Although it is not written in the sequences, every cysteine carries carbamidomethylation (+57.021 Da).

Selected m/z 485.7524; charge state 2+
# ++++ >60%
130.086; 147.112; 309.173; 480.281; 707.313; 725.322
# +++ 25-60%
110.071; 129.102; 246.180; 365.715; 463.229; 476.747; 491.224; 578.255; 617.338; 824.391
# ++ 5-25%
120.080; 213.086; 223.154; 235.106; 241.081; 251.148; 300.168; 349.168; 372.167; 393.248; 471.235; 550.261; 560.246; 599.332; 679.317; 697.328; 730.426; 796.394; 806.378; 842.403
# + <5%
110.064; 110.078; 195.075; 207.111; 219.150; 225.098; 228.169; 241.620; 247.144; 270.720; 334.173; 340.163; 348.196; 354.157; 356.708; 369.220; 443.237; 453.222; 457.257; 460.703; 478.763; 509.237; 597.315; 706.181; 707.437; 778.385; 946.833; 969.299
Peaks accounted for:
H immonium: 110.071
F immonium: 120.080
y1-H2O: 129.102
y1-NH3: 130.086
y1: 147.112
int(SF-CO): 207.111
a2: 213.086
int(FV-CO): 219.150
int(LH-CO): 223.154
int(HS): 225.098
y2-H2O: 228.169
int(SF): 235.106
b2: 241.081
y2: 246.180
int(FV): 247.144
int(LH): 251.148
y5-H2O++: 300.168
y5++: 309.173
int(SFV): 334.173
b6-H2O++: 354.157
y6-H2O++: 356.708
y6++: 365.715
int(HSF): 372.167
y3: 393.248
a4: 463.229
int(HSFV): 471.235
precursor-H2O++: 476.747
y4: 480.281
b4: 491.224
a5: 550.261
b5-H2O: 560.246
b5: 578.255
y5-H2O: 599.332
y5: 617.338
a6: 697.328
b6-H2O: 707.313
b6: 725.322
y6: 730.426
a7: 796.394
b7-H2O: 806.378
b7: 824.391
ID: [Gln->pyro-Glu]-QELHSFVK
Estimated confidence: 0.99
Calculated mass: 969.4920 Da | Error: -1.8 ppm | Matched intensity: 94% | Cleavages seen: 6 of 7 | From protein: Alpha-protein kinase 1 (ALPK1, Q96QP1) | Species: Homo sapiens | Observed mass: 969.490 Da

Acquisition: Sample: Homo sapiens. The protease used was trypsin. Fragment ions were generated by HCD.